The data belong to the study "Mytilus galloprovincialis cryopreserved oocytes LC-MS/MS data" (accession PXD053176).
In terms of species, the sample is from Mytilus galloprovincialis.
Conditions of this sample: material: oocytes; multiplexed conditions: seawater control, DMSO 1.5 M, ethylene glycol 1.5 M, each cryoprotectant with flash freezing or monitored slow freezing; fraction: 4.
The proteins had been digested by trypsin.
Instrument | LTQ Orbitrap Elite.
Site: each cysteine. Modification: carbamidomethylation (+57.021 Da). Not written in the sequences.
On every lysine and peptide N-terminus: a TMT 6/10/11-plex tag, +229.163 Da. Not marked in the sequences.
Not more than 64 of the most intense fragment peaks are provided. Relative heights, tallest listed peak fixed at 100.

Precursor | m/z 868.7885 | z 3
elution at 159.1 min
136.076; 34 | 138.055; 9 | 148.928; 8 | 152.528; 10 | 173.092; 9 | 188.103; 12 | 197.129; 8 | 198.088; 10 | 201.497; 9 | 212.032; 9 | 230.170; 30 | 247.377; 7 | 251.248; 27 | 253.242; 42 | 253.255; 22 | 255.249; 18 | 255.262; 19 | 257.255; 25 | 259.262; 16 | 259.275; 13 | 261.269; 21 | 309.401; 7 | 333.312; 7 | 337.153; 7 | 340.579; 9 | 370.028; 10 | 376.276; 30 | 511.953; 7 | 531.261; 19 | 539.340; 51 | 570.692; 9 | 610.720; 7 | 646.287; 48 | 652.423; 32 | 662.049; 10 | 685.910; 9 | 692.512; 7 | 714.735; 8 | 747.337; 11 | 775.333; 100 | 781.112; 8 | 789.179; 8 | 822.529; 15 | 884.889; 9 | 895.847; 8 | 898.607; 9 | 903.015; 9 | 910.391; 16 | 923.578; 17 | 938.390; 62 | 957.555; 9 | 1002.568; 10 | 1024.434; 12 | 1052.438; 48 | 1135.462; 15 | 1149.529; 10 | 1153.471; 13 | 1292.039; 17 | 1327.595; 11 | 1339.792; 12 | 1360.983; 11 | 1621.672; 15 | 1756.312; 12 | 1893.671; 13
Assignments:
* 376.28 = y1
* 539.34 = y2
* 652.42 = y3
* 822.53 = y5
* 923.58 = y6
* 531.26 = b3
* 646.29 = b4
* 775.33 = b5
* 938.39 = b6
* 1052.44 = b7
* 747.34 = a5
* 173.09 = int. TA
* 136.08 = Imm-Y
* 230.17 = tag ion
First choice: GEDDEYNTITAATATGLLYK, probability 0.99
Error: +2.5 ppm | Order not fixed by the main ion series: G1-D3, T8-A14, G16-L17